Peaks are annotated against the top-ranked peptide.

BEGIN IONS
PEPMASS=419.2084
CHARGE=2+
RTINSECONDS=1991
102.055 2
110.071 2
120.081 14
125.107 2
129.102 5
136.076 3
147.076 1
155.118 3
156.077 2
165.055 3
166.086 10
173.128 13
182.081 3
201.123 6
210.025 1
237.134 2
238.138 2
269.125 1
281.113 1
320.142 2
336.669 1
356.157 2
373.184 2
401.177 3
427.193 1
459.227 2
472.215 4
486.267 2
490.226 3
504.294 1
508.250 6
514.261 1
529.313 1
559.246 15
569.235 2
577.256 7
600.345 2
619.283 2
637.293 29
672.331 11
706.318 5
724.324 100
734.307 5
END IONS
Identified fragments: 166.086 = y1 +F; 281.113 = y2 +D; 508.250 = y4 +RA; 637.293 = y5 +E; 724.324 = y6 +S; 201.123 = b2 +LS; 486.267 = b4 +ER; 672.331 = b6 +AD; 336.669 = b6++; 619.283 = y5-H2O; 706.318 = y6-H2O; 173.128 = a2; 373.184 = int. SER; 472.215 = int. ERAD; 102.055 = imm. E; 120.081 = imm. F
Proposed peptide: LSERADF
ID confidence: firm, 99%
Modifications: none
Formula: C36H56N10O13
Protein: Pyruvate carboxylase, mitochondrial (PC, P11498)
Location: 121-127
Protein's organism: Homo sapiens
Neutral mass: 836.402 Da
Residues the ladder does not order: none

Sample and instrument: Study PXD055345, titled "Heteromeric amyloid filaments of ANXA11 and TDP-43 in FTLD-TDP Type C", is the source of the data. Species of origin: Homo sapiens. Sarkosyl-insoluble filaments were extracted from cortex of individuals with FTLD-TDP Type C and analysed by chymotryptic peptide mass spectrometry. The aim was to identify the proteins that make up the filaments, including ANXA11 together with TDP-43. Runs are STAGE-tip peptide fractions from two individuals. Sample details: material: prefrontal cortex, sarkosyl-insoluble filament extract; clinical group: FTLD-TDP type C; extract: sarkosyl-insoluble, chymotrypsin digest; fraction: 1. Proteins were subjected to digestion with chymotrypsin. Instrument: Q Exactive Plus, HCD.